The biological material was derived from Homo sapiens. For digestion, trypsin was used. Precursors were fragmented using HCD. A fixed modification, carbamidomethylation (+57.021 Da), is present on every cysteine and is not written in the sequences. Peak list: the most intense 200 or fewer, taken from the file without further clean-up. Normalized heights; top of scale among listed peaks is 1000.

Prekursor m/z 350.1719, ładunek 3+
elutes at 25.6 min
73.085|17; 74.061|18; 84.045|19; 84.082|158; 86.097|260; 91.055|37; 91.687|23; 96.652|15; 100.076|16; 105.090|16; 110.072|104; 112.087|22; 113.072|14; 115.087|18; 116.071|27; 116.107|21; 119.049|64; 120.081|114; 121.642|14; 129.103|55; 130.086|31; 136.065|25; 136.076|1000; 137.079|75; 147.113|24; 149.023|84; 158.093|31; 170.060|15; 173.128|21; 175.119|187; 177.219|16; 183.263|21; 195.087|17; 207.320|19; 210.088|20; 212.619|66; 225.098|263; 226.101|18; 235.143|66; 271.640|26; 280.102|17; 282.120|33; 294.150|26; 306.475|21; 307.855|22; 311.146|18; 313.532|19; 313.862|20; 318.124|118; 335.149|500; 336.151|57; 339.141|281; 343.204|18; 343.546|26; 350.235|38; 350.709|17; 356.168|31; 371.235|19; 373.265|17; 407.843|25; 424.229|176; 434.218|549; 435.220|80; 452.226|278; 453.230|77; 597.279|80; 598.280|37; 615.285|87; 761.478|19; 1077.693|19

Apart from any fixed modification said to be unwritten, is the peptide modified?
No modifications to list.

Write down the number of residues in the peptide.
Peptide length = 9 residues.

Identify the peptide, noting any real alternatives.
SHGGIYVCR
Confidence: 0.99
Other possibilities: none found

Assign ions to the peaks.
86.097 -> immonium L/I | 110.072 -> immonium H | 112.087 -> immonium R-NH3 | 136.076 -> immonium Y | 137.079 -> immonium Y iso1 | 158.093 -> y1-NH3 | 175.119 -> y1 | 195.087 -> int. HG | 225.098 -> b2 | 226.101 -> b2 iso1 | 282.120 -> b3 | 311.146 -> a4 | 318.124 -> y2-NH3 | 335.149 -> y2 | 336.151 -> y2 iso1 | 339.141 -> b4 | 424.229 -> a5 | 434.218 -> y3 | 435.220 -> y3 iso1 | 452.226 -> b5 | 453.230 -> b5 iso1 | 597.279 -> y4 | 598.280 -> y4 iso1 | 615.285 -> b6

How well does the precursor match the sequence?
Theory gives m/z 350.1713; the error is then +1.8 ppm.

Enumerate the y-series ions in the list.
y1, y2, y3 and y4.

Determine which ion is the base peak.
Peak at m/z 136.076, assigned immonium Y: the immonium ion of tyrosine.

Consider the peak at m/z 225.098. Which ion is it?
m/z 225.098, ion b2, the first 2 residues (SH), charge 1+.